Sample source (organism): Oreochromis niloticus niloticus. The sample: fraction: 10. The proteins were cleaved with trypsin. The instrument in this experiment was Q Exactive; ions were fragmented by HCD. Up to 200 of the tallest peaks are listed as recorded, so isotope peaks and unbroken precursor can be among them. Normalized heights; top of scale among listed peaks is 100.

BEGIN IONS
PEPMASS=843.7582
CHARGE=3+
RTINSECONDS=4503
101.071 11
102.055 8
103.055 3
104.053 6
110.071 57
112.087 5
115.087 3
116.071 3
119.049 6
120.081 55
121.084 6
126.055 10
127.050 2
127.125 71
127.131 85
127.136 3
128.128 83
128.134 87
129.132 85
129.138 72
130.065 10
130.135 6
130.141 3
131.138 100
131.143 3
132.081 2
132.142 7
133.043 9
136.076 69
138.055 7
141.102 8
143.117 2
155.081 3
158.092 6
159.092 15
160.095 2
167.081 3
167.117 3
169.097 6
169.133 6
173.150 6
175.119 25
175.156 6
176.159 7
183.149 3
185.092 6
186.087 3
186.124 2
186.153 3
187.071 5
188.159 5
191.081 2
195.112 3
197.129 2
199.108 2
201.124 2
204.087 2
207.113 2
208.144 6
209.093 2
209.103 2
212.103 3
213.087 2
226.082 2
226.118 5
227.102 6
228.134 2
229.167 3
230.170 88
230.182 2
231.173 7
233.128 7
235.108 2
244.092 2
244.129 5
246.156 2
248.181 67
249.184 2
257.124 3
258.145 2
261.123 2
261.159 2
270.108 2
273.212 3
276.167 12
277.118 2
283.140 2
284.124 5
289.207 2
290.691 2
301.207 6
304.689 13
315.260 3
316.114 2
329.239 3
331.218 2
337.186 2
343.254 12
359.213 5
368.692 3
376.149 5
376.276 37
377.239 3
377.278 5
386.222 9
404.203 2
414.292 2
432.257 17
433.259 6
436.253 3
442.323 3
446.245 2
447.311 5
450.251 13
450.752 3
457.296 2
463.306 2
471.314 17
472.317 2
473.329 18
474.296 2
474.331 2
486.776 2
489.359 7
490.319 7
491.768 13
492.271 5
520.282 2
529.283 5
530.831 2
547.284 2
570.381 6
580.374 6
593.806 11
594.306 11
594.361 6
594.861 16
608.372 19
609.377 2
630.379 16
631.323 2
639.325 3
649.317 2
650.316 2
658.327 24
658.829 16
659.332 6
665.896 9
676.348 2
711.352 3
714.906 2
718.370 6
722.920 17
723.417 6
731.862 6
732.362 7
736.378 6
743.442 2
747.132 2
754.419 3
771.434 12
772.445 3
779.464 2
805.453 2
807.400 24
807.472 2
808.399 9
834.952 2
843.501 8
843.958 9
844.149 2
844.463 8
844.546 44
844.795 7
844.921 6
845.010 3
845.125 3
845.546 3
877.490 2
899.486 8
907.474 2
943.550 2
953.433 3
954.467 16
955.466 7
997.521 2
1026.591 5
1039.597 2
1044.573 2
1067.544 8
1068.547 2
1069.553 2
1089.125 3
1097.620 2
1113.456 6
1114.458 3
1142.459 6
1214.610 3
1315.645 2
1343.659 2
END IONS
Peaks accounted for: 101.071 imm(Q), 102.055 imm(E), 110.071 imm(H), 112.087 imm(R-17), 120.081 imm(F), 121.084 imm(F) isotope, 127.125 reporter, 127.131 reporter, 127.136 reporter, 128.128 reporter, 128.134 reporter, 129.132 reporter, 129.138 reporter, 130.135 reporter, 130.141 reporter, 131.138 reporter, 131.143 reporter, 132.142 reporter isotope, 136.076 imm(Y), 158.092 y1-17, 175.119 y1, 187.071 internal GE, 230.170 tag ion, 231.173 tag ion isotope, 233.128 internal PY-28, 258.145 internal LGS, 261.123 internal PY, 261.159 internal FI, 277.118 internal EF, 304.689 b3^2, 315.260 a1, 316.114 internal GEE, 343.254 b1, 376.149 internal PYD, 386.222 b4^2, 404.203 y7^2, 432.257 y4, 433.259 y4 isotope, 450.251 b5^2, 450.752 b5^2 isotope, 471.314 b2, 472.317 b2 isotope, 491.768 b6-18^2, 492.271 b6-18^2 isotope, 520.282 b7-18^2, 529.283 b7^2, 547.284 y5, 580.374 a3, 593.806 b8^2, 594.306 b8^2 isotope, 608.372 b3, 609.377 b3 isotope, 649.317 b9-18^2, 658.327 b9^2, 658.829 b9^2 isotope, 659.332 b9^2 2nd isotope, 731.862 b10^2, 732.362 b10^2 isotope, 743.442 a4, 771.434 b4, 807.400 y7, 808.399 y7 isotope, 899.486 b5, 954.467 y8, 955.466 y8 isotope, 1067.544 y9, 1068.547 y9 isotope, 1069.553 y9 2nd isotope, 1214.610 y10, 1315.645 b9, 1343.659 y11
ID: [+229.1629]-IQHYQTGEEFIFPYDLGSR (confidence 0.99)
PTMs: a TMT 6/10/11-plex tag on the N-terminus; Molecular formula: C114[13C]4H170N27[15N]O34; Calculated monoisotopic mass: 2528.2539 Da; Intensity explained: 65%; Observed mass: 2528.253 Da; Order taken from the database: T6-G7, P13-Y14, L16-S18